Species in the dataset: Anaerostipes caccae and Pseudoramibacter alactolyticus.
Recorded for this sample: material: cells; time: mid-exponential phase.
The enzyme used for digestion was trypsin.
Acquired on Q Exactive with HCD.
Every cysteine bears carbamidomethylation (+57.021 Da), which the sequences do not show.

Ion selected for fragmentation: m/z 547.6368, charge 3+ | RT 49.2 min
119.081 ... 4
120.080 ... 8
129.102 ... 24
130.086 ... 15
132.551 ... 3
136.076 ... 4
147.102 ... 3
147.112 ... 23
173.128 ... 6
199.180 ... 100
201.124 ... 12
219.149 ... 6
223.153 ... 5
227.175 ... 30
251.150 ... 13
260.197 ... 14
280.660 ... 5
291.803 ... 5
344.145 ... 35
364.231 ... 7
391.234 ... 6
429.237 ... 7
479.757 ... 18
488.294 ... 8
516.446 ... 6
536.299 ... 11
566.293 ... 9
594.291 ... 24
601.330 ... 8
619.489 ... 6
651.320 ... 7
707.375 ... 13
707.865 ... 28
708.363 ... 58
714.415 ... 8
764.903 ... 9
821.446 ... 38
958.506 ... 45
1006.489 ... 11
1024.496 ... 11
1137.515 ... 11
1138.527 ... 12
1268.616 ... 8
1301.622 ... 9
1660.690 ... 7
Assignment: IILDDIHLTESMLK
Assignment confidence: very high
Mods: none | Calculated monoisotopic mass: 1639.8855 Da | Error: +1.9 ppm | Cleavages seen: 9 of 13 | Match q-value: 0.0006 | Protein's organism: Pseudoramibacter alactolyticus | Observed mass: 1639.889 Da
Peaks accounted for:
129.10 y1-H2O
130.09 y1-NH3
147.11 y1
199.18 a2
223.15 IH-CO internal
227.18 b2
251.15 IH internal
260.20 y2
344.15 LDD internal
391.23 y3
479.76 y8(2+)
536.30 y9(2+)
651.32 y11(2+)
707.87 y12(2+)
708.36 y6
821.45 y7
958.51 y8
1301.62 y11